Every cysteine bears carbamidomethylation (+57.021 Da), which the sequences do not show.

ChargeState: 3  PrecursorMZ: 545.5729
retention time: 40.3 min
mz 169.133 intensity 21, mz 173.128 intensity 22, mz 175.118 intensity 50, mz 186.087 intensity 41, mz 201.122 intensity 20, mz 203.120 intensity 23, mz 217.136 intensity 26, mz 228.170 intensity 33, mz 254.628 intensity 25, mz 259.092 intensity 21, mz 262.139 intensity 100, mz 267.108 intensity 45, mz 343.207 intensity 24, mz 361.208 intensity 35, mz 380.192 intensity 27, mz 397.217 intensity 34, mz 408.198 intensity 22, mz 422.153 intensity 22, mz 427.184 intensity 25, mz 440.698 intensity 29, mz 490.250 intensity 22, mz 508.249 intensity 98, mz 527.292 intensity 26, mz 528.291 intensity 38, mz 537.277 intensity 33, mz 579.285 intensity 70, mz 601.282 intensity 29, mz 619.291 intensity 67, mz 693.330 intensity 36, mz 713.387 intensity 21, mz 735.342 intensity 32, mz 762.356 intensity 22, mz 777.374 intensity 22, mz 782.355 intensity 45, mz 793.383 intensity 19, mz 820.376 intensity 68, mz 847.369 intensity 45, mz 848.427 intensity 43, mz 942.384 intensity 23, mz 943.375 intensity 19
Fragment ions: 186.087 AN internal; 228.170 VK internal; 254.628 b4 2+; 259.092 EE internal; 262.139 y2; 267.108 b2; 361.208 y3; 380.192 b3; 422.153 YEE internal; 427.184 b7 2+; 490.250 y4; 508.249 b4; 579.285 b5; 601.282 y5-H2O; 619.291 y5; 693.330 b6; 782.355 y6; 942.384 y7
Candidate: HELQANCYEEVKD, probability 0.99
Precursor mass error: -4.5 ppm; Bonds covered: 10 of 12; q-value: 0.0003; Residues whose order the peaks leave open: H1-E2, K12-D13

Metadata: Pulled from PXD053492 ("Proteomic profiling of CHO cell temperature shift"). organism=Cricetulus griseus. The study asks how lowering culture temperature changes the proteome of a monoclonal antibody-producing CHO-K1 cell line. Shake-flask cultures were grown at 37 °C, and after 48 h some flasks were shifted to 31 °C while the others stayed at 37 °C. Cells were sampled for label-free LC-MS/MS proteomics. Enzyme used for proteolysis: trypsin. Spectra from Orbitrap Eclipse, fragmentation method HCD.